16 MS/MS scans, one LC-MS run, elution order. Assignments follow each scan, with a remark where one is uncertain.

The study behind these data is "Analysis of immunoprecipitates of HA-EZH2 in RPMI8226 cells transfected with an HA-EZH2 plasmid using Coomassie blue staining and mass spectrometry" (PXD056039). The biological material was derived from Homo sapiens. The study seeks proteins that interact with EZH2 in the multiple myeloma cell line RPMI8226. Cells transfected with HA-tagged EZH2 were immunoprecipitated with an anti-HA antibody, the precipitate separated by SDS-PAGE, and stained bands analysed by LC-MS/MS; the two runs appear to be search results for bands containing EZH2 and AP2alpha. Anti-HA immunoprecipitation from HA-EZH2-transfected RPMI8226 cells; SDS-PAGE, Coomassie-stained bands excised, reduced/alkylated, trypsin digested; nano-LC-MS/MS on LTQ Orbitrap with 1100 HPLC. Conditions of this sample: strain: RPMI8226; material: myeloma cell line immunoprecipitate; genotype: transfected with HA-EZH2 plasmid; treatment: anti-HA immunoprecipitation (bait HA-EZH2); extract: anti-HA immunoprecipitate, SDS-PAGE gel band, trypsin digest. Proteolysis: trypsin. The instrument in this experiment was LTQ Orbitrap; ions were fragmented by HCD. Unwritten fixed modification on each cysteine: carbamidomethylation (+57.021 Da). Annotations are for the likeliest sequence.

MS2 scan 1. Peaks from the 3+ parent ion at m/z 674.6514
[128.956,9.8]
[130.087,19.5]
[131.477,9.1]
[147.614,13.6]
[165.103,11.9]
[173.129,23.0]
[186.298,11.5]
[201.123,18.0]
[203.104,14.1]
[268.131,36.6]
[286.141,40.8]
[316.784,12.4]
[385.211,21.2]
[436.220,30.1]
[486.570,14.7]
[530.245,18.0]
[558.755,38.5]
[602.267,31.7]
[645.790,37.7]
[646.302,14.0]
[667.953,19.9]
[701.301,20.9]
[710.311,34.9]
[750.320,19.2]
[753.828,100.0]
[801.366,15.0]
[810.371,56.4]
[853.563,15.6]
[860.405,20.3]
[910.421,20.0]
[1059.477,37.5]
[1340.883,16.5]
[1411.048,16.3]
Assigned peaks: 436.220 y4, 1059.477 y10, 530.245 y10^2, 558.755 y11^2, 602.267 y12^2, 645.790 y13^2, 710.311 y14^2, 753.828 y15^2, 810.371 y16^2, 910.421 y18^2, 203.104 b2, 701.301 y14-H2O^2, 801.366 y16-H2O^2, 286.141 b3-H2O, 385.211 b4-H2O, 173.129 int(TV-CO), 201.123 int(TV)
First choice: TTTVLSESSGPSNTSHSSSR
Confidence in the match: 90%
Mass error: +1.3 ppm; Matched intensity: 68%; Protein: Phospholipid transfer protein C2CD2L (C2CD2L, O14523); Residues: 478-497; Taxon: Homo sapiens

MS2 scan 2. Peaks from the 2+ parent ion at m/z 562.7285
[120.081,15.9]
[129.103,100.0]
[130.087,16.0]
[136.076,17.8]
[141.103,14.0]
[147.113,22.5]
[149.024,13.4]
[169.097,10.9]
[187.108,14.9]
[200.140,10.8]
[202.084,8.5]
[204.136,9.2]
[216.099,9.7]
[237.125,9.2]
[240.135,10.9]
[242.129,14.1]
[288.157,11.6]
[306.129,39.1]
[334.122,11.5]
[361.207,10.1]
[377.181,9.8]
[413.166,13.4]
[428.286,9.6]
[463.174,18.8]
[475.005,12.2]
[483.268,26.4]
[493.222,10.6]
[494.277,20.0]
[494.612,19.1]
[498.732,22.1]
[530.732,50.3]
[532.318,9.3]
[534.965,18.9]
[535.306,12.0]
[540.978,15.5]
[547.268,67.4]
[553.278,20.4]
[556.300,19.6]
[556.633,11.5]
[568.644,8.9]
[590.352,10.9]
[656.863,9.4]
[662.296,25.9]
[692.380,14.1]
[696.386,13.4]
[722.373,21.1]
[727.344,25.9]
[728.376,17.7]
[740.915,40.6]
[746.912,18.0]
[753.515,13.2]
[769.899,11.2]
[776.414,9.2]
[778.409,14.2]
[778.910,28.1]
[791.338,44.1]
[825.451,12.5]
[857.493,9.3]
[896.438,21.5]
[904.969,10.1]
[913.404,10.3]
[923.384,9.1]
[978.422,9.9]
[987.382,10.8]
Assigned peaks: 547.268 y5, 662.296 y6, 791.338 y7, 334.122 b2, 483.268 y5-CH4SO, 727.344 y7-CH4SO, 306.129 a2, 530.732 precursor-CH4SO^2
First choice: M[Oxidation]WEDPM[Oxidation]GAR
Confidence in the match: 90%
Mass error: -0.2 ppm; Matched intensity: 25%; Protein: A-kinase anchor protein 8-like (AKAP8L, Q9ULX6); Residues: 200-208; Taxon: Homo sapiens

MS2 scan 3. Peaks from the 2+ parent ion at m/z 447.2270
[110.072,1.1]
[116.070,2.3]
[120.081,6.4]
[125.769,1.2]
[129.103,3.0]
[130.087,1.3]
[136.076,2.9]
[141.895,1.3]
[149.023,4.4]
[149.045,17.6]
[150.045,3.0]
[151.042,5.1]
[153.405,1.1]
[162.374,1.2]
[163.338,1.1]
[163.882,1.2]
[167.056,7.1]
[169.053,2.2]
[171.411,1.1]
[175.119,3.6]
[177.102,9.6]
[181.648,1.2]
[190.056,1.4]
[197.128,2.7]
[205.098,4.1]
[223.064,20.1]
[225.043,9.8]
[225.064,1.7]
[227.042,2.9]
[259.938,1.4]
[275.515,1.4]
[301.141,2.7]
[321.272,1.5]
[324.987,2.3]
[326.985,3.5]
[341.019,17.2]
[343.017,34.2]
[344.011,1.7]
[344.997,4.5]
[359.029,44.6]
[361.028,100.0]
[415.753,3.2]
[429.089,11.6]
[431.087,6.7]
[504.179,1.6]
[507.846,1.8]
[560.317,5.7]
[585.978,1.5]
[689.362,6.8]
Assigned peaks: 175.119 y1, 560.317 y5, 689.362 y6, 205.098 b2, 177.102 a2, 120.081 Imm-F
First choice: GFEISQGR
Confidence in the match: 30%

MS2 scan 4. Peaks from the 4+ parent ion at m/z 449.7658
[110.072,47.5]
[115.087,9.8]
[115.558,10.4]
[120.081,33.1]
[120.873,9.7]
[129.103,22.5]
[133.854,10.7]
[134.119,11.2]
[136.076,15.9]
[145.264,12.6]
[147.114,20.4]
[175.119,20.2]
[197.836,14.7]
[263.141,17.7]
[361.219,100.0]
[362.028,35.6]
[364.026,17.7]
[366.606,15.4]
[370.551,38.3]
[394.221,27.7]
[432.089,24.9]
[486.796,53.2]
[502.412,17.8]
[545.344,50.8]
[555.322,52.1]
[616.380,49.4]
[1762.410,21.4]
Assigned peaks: 175.119 y1, 361.219 y3, 545.344 y5, 616.380 y6, 486.796 b8^2, 555.322 b9^2, 370.551 b9^3, 110.072 Imm-H, 120.081 Imm-F
First choice: QLRVRFATHAAALSVR
Confidence in the match: 90%
Mass error: +0.7 ppm; Matched intensity: 58%; Protein: Splicing factor, proline- and glutamine-rich (SFPQ, P23246); Residues: 361-376; Taxon: Homo sapiens

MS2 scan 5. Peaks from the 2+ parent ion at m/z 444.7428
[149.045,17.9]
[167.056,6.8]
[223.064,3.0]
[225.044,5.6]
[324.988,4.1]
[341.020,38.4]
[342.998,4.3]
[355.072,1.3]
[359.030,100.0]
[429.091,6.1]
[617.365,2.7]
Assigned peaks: 617.365 y5
First choice: DGVDLITR
Confidence in the match: 60%

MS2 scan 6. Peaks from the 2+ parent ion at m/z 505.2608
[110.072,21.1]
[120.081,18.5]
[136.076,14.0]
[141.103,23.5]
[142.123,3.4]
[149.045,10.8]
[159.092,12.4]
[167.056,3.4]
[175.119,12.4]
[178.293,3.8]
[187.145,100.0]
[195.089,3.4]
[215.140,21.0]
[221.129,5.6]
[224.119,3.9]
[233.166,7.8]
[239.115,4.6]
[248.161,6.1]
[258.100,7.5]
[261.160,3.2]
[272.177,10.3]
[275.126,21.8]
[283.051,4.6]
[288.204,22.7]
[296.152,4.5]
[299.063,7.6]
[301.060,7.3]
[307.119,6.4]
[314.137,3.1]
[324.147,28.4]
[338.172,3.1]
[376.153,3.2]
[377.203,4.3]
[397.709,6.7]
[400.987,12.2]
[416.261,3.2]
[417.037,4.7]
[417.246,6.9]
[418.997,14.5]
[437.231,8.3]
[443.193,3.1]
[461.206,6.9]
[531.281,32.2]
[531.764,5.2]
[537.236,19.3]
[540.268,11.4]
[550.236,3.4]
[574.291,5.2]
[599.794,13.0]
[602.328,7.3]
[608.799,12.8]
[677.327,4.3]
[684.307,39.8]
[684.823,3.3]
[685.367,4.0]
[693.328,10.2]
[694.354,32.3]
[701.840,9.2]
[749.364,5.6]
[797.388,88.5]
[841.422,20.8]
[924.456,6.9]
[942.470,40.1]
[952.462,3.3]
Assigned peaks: 175.119 y1, 416.261 y3, 602.328 y5, 749.364 y6, 261.160 b2, 685.367 y6-CH4SO, 233.166 a2, 120.081 Imm-F
First choice: LFM[Oxidation]ADLQR
Confidence in the match: 75%

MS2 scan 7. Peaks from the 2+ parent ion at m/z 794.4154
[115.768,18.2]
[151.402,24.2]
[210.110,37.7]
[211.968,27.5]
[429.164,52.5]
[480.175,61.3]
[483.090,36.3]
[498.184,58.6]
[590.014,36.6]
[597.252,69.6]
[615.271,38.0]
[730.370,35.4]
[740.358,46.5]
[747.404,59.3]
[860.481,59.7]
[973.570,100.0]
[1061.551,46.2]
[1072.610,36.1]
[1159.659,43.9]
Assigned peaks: 747.404 y6, 860.481 y7, 973.570 y8, 1159.659 y10, 429.164 b4, 615.271 b6, 730.370 y6-NH3, 498.184 b5-H2O, 597.252 b6-H2O
First choice: [Gln->pyro-Glu]-QESTSVLLQQSEKK
Confidence in the match: 90%
Mass error: +0.7 ppm; Matched intensity: 58%; Protein: Desmoglein-2 (DSG2, Q14126); Residues: 549-562; Taxon: Homo sapiens

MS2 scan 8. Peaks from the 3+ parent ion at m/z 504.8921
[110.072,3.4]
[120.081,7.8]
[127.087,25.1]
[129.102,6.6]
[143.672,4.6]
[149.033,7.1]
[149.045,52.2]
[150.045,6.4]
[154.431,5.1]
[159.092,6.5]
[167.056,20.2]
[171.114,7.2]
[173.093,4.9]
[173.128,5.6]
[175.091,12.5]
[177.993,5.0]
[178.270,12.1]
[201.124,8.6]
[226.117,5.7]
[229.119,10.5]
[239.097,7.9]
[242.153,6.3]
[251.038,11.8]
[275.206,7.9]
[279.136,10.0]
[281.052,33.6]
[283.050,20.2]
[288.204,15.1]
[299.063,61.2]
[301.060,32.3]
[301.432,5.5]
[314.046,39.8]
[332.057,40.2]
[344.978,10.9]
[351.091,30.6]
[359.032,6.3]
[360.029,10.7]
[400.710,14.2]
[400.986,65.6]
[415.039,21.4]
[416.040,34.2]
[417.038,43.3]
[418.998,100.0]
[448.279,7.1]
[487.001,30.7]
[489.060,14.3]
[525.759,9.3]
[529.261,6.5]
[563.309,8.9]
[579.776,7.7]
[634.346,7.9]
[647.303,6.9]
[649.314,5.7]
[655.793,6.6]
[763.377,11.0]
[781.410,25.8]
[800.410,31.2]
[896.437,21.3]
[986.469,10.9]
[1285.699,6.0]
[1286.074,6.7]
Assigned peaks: 275.206 y2, 763.377 y6, 525.759 y8^2, 655.793 y10^2, 129.102 y1-H2O, 175.091 a2, 159.092 Imm-W
First choice: AMEMTWNNMEKK
Confidence in the match: 40%

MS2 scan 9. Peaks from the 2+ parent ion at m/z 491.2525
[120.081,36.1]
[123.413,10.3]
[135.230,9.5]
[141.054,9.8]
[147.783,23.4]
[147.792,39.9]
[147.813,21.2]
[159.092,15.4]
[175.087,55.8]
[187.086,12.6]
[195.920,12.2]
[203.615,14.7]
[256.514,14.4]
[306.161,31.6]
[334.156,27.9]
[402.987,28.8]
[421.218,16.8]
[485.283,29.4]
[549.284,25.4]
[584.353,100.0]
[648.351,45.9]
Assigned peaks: 421.218 y3, 549.284 y4, 648.351 y5, 334.156 b2, 485.283 y4-CH4SO, 584.353 y5-CH4SO, 306.161 a2, 120.081 Imm-F, 159.092 Imm-W
First choice: FWVQVM[Oxidation]R
Confidence in the match: 98%
Mass error: +0.2 ppm; Matched intensity: 57%; Protein: Protein spire homolog 1 (SPIRE1, Q08AE8); Residues: 272-278; Taxon: Homo sapiens

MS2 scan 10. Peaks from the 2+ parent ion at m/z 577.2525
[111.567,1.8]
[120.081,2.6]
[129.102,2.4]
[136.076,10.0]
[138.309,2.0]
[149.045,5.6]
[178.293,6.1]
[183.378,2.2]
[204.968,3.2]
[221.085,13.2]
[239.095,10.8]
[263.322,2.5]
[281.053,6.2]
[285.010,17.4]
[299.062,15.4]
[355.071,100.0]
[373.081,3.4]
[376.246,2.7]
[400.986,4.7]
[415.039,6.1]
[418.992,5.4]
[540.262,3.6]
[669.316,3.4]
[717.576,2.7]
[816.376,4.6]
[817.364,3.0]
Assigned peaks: 540.262 y4, 669.316 y5, 816.376 y6, 120.081 Imm-F, 136.076 Imm-Y
First choice: SSYFEAM[Oxidation]FR
Confidence in the match: 90%
Mass error: -0.5 ppm; Matched intensity: 10%; Protein: Leucine-zipper-like transcriptional regulator 1 (LZTR1, Q8N653); Residues: 689-697; Taxon: Homo sapiens

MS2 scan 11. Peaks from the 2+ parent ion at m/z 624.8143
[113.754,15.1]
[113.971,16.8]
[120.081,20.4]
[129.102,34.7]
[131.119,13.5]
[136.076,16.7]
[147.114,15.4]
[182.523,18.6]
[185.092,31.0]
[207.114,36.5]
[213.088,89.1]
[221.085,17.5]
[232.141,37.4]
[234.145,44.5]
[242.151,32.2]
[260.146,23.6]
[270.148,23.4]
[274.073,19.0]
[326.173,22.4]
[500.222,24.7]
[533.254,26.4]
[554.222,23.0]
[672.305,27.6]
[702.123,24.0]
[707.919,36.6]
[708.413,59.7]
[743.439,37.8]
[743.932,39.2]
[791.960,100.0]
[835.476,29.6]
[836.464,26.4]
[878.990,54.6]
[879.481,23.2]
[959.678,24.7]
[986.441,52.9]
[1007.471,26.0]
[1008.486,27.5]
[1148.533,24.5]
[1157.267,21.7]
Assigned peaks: nothing assigned
First choice: no confident match

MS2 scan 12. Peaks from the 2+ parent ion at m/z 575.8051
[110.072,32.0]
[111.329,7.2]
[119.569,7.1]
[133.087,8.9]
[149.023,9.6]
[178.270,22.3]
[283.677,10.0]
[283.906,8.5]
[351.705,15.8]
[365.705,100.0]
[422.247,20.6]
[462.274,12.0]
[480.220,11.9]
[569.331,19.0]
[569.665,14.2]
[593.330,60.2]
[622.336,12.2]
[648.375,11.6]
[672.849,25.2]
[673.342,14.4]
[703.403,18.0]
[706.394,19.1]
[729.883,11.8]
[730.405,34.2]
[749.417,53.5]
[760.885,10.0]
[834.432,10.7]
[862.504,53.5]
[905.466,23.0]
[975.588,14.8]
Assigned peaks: nothing assigned
First choice: not identified

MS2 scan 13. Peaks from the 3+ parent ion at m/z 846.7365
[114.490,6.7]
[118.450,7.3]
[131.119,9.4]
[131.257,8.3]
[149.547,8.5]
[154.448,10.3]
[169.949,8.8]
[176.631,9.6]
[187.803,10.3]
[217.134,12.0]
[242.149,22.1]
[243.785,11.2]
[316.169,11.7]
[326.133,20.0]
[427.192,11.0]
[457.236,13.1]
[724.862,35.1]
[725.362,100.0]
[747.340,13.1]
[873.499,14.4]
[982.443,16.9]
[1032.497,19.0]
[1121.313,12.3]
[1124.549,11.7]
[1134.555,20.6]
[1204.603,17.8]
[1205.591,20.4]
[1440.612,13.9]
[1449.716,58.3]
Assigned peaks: nothing assigned
First choice: no reliable match

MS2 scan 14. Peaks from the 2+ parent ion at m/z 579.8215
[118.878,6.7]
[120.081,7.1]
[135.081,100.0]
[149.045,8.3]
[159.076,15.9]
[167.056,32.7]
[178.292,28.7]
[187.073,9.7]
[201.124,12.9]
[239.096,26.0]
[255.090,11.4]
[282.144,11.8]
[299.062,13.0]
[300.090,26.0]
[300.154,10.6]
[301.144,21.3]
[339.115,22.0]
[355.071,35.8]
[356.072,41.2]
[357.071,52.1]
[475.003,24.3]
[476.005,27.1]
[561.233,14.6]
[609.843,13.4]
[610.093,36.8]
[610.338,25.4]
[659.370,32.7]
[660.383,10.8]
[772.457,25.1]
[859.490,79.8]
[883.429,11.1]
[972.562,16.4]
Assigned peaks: 659.370 y5, 772.457 y6, 859.490 y7, 972.562 y8, 187.073 b2, 300.154 b3, 282.144 b3-H2O, 159.076 a2
First choice: DALSLEEILR
Confidence in the match: 90%
Mass error: -0.7 ppm; Matched intensity: 25%; Protein: Protein spire homolog 1 (SPIRE1, Q08AE8); Residues: 38-47; Taxon: Homo sapiens

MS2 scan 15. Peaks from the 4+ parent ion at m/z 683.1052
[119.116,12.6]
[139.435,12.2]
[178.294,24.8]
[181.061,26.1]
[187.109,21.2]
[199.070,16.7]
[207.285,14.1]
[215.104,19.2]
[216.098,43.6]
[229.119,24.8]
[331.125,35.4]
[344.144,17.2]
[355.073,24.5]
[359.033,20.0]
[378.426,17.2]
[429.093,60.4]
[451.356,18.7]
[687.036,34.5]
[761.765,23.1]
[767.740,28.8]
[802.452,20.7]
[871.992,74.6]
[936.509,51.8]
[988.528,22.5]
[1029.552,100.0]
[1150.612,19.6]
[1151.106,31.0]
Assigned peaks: 139.435 y3^3, 802.452 y6, 988.528 y8, 871.992 y15^2, 936.509 y16^2, 1029.552 y17^2, 1150.612 y19^2, 216.098 b2, 331.125 b3, 199.070 b2-NH3, 187.109 int(SV), 215.104 int(DV), 229.119 int(VE), 344.144 int(DVE), 1151.106 y19^2 M+1
First choice: SQDVELWEGEVVKELSVEEQIKR
Confidence in the match: 90%
Mass error: -0.1 ppm; Matched intensity: 63%; Protein: LIM domain and actin-binding protein 1 (LIMA1, Q9UHB6); Residues: 726-748; Taxon: Homo sapiens

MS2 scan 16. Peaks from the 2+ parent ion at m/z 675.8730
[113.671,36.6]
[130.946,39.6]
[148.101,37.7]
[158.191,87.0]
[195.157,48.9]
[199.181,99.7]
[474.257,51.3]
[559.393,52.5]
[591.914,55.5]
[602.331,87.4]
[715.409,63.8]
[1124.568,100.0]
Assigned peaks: 602.331 y5, 715.409 y6, 1124.568 y9, 199.181 a2
First choice: LLDFFLGQEIR
Confidence in the match: 75%